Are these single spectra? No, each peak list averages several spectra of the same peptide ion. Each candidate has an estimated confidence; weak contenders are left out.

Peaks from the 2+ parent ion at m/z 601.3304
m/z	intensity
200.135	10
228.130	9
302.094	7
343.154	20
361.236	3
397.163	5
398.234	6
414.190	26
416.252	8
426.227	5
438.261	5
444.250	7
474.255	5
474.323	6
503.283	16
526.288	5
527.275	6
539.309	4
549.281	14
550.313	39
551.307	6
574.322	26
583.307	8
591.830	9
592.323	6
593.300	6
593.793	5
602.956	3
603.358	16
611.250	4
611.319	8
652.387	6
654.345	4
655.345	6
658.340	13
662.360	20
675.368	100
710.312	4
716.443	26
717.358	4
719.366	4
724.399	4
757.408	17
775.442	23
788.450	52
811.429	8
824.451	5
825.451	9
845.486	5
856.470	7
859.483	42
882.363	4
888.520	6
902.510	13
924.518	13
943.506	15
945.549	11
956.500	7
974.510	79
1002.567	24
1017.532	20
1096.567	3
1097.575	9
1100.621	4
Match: NLDAITASIQR (firm, 99%)
Chemical formula: C50H88N16O18
Calculated mass: 1200.6463 Da
Share of listed intensity explained: 48%
Bonds covered: 7 of 10
Residues whose order the peaks leave open: N1-L2, I9-R11
Ions assigned: a2+ 200.135 | b2+ 228.130 | b3+ 343.154 | b4-NH3+ 397.163 | b4+ 414.190 | y3+ 416.252 | y4+ 503.283 | b5+ 527.275 | y5+ 574.322 | y6-NH3+ 658.340 | y6+ 675.368 | y7+ 788.450 | y8+ 859.483 | y9-H2O+ 956.500 | y9+ 974.510

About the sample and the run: Sample from Zea mays. Peptides were fragmented with CID.